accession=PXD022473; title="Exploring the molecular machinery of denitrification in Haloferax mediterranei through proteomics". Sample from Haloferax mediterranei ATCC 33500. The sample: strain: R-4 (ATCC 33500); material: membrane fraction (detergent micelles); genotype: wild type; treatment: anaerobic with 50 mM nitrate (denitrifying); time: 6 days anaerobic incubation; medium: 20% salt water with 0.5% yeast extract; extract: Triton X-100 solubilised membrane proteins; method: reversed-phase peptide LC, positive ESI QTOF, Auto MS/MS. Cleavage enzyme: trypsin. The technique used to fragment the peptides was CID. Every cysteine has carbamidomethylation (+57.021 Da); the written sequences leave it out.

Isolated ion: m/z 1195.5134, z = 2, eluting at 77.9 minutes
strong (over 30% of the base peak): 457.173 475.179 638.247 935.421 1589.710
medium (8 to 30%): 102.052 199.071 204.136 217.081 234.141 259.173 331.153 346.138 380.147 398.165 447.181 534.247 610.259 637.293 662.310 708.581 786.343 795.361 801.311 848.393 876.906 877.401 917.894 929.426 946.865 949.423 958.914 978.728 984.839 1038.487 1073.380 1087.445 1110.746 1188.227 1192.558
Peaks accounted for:
m/z 234.141: y2+
m/z 534.247: y5+
m/z 662.310: y6+
m/z 848.393: y7+
m/z 935.421: y8+
m/z 1192.558: y11+
m/z 1589.710: y15+
m/z 795.361: y15++
m/z 876.906: y16++
m/z 346.138: b3+
m/z 475.179: b4+
m/z 638.247: b5+
m/z 801.311: b6+
m/z 786.343: y15-H2O++
m/z 949.423: y17-H2O++
m/z 457.173: b4-H2O+
m/z 199.071: internal-SE-H2O
m/z 217.081: internal-SE
m/z 380.147: internal-SEY
m/z 398.165: internal-PNDA
m/z 877.401: y16++ isotope
Peptide matches:
1) [Gln->pyro-Glu]-QFSEYYPNDAGSISWQDANSK (confident, 99%)
Elemental formula: C106H144N26O38; Monoisotopic mass: 2389.0135 Da; Mass error: -0.5 ppm; Bonds covered: 10 of 20; Source protein: Carbohydrate ABC transporter substrate-binding protein (HFX_2896, I3R8K6); Position in protein: 278-298; Protein's organism: Haloferax mediterranei; Residues whose order the peaks leave open: Q1-S3, P7-A10, G11-I13, D17-N19, S20-K21